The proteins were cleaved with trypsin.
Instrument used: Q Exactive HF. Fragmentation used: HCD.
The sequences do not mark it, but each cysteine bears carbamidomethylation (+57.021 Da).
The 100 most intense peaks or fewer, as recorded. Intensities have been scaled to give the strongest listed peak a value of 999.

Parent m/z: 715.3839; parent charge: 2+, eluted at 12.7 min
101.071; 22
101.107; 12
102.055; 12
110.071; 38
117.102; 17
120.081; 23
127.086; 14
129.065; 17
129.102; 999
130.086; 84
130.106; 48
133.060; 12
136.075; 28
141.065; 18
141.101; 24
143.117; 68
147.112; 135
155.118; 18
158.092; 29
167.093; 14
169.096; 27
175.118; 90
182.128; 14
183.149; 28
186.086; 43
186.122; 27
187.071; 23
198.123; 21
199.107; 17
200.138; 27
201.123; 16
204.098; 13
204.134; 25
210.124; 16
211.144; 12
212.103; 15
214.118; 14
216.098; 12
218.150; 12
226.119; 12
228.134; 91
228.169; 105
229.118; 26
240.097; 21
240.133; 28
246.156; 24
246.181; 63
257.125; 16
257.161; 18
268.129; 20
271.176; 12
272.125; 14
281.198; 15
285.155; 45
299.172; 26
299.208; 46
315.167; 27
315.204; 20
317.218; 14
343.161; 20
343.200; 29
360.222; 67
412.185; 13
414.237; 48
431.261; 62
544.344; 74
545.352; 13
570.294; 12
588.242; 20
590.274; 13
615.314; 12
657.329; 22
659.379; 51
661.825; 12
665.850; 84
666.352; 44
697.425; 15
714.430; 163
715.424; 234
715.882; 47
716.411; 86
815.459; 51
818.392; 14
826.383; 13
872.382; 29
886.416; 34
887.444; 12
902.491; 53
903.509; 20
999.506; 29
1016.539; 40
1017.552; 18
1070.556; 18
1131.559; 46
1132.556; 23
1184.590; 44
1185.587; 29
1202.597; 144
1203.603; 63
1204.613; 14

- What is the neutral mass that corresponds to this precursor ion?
  The calculation (m/z − 1.00728) × 2 returns 1428.753 Da.

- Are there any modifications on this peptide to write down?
  No.

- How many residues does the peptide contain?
  The peptide is 14 residues long.

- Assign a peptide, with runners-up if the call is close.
  VKADNSGVDLANVK
Chance of being right: 99%
Alternatives: none close

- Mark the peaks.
  147.112	y(1)
246.181	y(2)
360.222	y(3)
431.261	y(4)
544.344	y(5)
659.379	y(6)
815.459	y(8)
902.491	y(9)
1016.539	y(10)
1131.559	y(11)
1202.597	y(12)
665.850	y(13)(2+)
228.169	b(2)
299.208	b(3)
414.237	b(4)
615.314	b(6)
886.416	b(9)
999.506	b(10)
1070.556	b(11)
1184.590	b(12)
129.102	y(1)-H2O
130.086	y(1)-NH3
343.200	y(3)-NH3
657.329	y(13)-NH3(2+)
211.144	b(2)-NH3
281.198	b(3)-H2O
272.125	internal GVD
285.155	internal ANV
299.172	internal LAN
315.167	internal KAD
101.107	immonium K
130.106	y(1)-H2O iso1
545.352	y(5) iso1
666.352	y(13)(2+) iso1
1132.556	y(11) iso1
1185.587	b(12) iso1
1203.603	y(12) iso1
1204.613	y(12) iso2

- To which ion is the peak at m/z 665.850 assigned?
  m/z 665.850 is labelled y(13)(2+), which refers to the last 13 residues (KADNSGVDLANVK), charge 2+.